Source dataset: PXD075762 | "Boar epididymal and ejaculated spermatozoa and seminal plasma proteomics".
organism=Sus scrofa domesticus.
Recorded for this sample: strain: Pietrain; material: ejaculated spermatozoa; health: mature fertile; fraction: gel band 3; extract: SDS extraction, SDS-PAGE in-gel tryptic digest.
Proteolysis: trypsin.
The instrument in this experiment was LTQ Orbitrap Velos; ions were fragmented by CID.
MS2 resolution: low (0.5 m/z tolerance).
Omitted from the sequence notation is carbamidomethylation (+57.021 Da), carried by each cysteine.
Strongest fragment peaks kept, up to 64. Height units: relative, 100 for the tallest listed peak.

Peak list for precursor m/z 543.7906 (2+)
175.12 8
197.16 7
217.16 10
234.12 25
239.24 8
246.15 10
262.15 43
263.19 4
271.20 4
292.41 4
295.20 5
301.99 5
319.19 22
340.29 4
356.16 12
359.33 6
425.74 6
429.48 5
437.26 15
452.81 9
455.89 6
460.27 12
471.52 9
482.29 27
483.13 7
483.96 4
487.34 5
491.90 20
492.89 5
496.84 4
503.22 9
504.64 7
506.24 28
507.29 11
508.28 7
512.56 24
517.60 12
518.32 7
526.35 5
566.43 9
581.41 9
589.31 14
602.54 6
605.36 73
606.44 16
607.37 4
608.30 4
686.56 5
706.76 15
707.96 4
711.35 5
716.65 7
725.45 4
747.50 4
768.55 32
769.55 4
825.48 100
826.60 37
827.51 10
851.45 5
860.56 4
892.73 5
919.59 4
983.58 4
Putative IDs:
  NFGYVFLAR | very strong, 99%
PTMs: none | Chemical formula: C53H75N13O12 | Theoretical neutral mass: 1085.5658 Da | Precursor error: +0.8 ppm | Matched intensity: 57% | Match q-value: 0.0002 | Stretches of unproven order: N1-F2
Annotated peaks:
175.12 y1 +R
246.15 y2 +A
359.33 y3 +L
506.24 y4 +F
605.36 y5 +V
768.55 y6 +Y
825.48 y7 +G
262.15 b2 +NF
319.19 b3 +G
482.29 b4 +Y
581.41 b5 +V
711.35 b6-NH3
234.12 a2
483.13 b4 iso1
507.29 y4 iso1
606.44 y5 iso1
769.55 y6 iso1
826.60 y7 iso1